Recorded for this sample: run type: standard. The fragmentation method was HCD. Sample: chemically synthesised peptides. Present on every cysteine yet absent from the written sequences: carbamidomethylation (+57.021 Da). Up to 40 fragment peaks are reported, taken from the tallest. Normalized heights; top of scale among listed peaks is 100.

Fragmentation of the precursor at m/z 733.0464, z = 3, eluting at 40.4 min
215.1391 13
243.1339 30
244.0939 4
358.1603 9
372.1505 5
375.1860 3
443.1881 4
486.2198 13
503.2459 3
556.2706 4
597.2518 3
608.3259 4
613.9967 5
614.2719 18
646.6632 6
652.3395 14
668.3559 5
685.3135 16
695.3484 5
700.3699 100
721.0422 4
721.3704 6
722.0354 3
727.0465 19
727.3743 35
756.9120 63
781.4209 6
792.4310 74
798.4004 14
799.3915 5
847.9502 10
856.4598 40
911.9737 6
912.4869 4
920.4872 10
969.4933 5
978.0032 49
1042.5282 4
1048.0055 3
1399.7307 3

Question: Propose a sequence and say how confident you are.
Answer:
1) LEDQQALPYTSAVLHEVQR (prob. 99%)

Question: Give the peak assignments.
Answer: a2+ = 215.1391, b2+ = 243.1339, internal-DQ = 244.0939, b3+ = 358.1603, internal-DQQ = 372.1505, internal-DQQA = 443.1881, b4+ = 486.2198, b5-NH3+ = 597.2518, y16+++ = 613.9967, b5+ = 614.2719, y17+++ = 652.3395, b6+ = 685.3135, y18+++ = 695.3484, y12++ = 700.3699, p-H2O+++ = 727.0465, p-NH3+++ = 727.3743, y13++ = 756.9120, y14++ = 792.4310, b7+ = 798.4004, y15-NH3++ = 847.9502, y15++ = 856.4598, y16-NH3++ = 911.9737, y16++ = 920.4872, y17-NH3++ = 969.4933, y17++ = 978.0032, y18++ = 1042.5282, y12+ = 1399.7307